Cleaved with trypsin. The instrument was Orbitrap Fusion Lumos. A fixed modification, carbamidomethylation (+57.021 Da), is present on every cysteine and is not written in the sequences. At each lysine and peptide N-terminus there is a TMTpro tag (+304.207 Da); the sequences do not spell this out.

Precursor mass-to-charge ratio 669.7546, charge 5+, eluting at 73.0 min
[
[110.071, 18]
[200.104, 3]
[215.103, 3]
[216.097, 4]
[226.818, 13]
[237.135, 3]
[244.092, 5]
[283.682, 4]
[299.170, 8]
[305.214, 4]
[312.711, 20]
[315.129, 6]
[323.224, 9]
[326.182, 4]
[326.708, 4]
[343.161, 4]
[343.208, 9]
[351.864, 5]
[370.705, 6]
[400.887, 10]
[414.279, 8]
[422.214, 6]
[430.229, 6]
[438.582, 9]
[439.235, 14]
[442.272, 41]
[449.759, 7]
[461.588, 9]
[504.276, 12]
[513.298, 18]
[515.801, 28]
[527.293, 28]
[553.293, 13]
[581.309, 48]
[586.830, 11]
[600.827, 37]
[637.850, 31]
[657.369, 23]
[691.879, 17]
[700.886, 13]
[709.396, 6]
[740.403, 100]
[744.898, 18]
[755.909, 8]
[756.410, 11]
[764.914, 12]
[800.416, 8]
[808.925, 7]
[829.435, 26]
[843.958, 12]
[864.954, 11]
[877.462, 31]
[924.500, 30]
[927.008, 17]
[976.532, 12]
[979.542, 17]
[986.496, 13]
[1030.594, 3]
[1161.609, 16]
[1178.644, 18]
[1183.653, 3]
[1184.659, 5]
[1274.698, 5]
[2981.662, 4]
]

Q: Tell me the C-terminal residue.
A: R (arginine).

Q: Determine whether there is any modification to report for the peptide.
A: No, none to report.

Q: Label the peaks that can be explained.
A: 740.403: y7, 581.309: y11^2+, 442.272: b1, 600.827: b7^2+, 877.462: y8, 637.850: y12^2+, 527.293: b6^2+, 829.435: b11^2+, 657.369: b8^2+, 744.898: y14^2+, 110.071: imm H, 691.879: b9-18^2+, 1161.609: y11, 439.235: y8^2+, 553.293: b11^3+, 700.886: b9^2+, 986.496: b14^2+, 976.532: y9, 764.914: b10^2+, 864.954: b12^2+, 756.410: b10-18^2+ isotope, 400.887: b7^3+, 438.582: b8^3+, 343.208: y3, 755.909: b10-18^2+, 800.416: y15-17^2+, 414.279: a1, 299.170: IGQ internal, 808.925: y15^2+, 449.759: b5-18^2+, 430.229: y8-18^2+, 370.705: y7^2+, 422.214: GQVH internal, 315.129: AQD internal, 244.092: QD internal, 351.864: b6^3+, 1274.698: y12, 326.708: b3^2+, 216.097: SQ internal, 343.161: QDV internal, 305.214: cleaved tag, 326.182: y9^3+, 215.103: DV internal, 237.135: VH internal, 200.104: AQ internal

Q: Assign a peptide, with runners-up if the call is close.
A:
#1 HPIYTHFLSQEAQDVIGQVHPQTAPAR, probability 99%

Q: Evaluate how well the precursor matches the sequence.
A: Theoretical m/z = 669.7550, thus error = -0.6 ppm.

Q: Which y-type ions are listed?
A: y3, y7, y8, y9, y11, y12, y14 and y15.